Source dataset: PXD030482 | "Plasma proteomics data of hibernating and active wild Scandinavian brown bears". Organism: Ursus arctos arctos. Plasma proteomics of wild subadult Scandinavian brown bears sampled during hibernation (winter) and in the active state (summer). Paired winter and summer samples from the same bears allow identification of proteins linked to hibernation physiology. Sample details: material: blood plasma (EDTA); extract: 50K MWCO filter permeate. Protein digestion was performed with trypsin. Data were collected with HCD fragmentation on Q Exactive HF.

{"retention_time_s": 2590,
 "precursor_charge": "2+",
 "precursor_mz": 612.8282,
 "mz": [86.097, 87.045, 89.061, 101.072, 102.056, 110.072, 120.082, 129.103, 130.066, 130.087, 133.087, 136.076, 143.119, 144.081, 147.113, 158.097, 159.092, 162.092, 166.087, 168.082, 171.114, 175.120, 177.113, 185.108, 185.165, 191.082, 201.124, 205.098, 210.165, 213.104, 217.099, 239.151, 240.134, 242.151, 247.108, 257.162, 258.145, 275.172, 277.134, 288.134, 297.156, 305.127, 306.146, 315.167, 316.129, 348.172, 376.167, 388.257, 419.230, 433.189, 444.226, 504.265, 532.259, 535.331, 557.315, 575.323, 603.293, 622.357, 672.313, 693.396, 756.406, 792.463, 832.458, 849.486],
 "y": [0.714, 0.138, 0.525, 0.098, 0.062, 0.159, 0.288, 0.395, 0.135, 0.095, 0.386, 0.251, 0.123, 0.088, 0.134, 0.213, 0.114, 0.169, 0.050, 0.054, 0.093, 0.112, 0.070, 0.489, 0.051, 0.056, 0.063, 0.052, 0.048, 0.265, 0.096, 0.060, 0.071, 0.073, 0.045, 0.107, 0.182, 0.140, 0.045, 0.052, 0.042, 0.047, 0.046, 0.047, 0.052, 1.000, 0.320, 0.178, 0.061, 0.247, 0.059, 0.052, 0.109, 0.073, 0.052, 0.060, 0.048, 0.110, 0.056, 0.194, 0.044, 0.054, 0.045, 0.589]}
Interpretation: [Delta:H(2)C(2)]-YWGVASFLQK, favoured
Observed mass: 1223.642 Da
Peak assignments: 348.172 a2 | 86.097 imm(L/I) | 849.486 y8 | 129.103 y1-H2O | 376.167 b2 | 120.082 imm(F) | 136.076 imm(Y) | 433.189 b3 | 693.396 y6 | 258.145 y2-NH3 | 388.257 y3 | 162.092 a1 | 275.172 y2 | 147.113 y1 | 143.119 internal VA-CO | 159.092 imm(W) | 622.357 y5 | 532.259 b4 | 257.162 y2-H2O | 101.072 imm(Q) | 130.087 y1-NH3 | 171.114 internal VA | 535.331 y4 | 242.151 internal LQ | 419.230 internal ASFL | 672.313 b6-H2O | 792.463 y7 | 288.134 internal ASF-H2O | 504.265 a4 | 603.293 b5 | 315.167 internal GVAS | 306.146 internal ASF | 832.458 y8-NH3